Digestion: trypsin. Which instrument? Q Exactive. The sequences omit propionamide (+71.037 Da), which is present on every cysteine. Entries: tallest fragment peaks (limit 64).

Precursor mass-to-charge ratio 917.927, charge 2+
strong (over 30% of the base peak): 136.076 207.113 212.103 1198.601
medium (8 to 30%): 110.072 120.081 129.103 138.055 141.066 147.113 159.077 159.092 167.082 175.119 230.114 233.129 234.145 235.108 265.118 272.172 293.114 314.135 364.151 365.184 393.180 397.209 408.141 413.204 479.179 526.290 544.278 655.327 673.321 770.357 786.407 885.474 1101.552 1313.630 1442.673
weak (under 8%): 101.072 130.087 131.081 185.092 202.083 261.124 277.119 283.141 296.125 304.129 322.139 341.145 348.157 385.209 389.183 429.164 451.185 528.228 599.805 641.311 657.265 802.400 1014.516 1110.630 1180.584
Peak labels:
y1	147.113
y2	234.145
y3	397.209
y4	544.278
y5	673.321
y6	786.407
y7	885.474
y8	1014.516
y9	1101.552
y10	1198.601
y10++	599.805
y11	1313.630
y12	1442.673
b2	159.077
b3	230.114
b4	393.180
y1-H2O	129.103
y1-NH3	130.087
y10-H2O	1180.584
b2-H2O	141.066
b3-H2O	212.103
a2	131.081
a4	365.184
int(PS-H2O)	167.082
int(PS)	185.092
int(AY-CO)	207.113
int(AY)	235.108
int(YE-CO)	265.118
int(EF)	277.119
int(YE)	293.114
int(PSE-H2O)	296.125
int(SAY-H2O)	304.129
int(PSE)	314.135
int(SAY)	322.139
int(AYE)	364.151
int(YED)	408.141
int(PSEV)	413.204
int(EDPS)	429.164
int(SAYE)	451.185
int(AYED)	479.179
int(PSEVI)	526.290
int(PSEVIE)	655.327
Imm-F	120.081
Imm-Y	136.076
Candidate: ASAYEDPSEVIEFYSK (0.99)
Formula: C83H119N17O30
Theoretical neutral mass: 1833.8309 Da
Share of listed intensity explained: 83%
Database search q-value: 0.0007
Measured neutral mass: 1833.839 Da
Residues the ladder does not order: A1-S2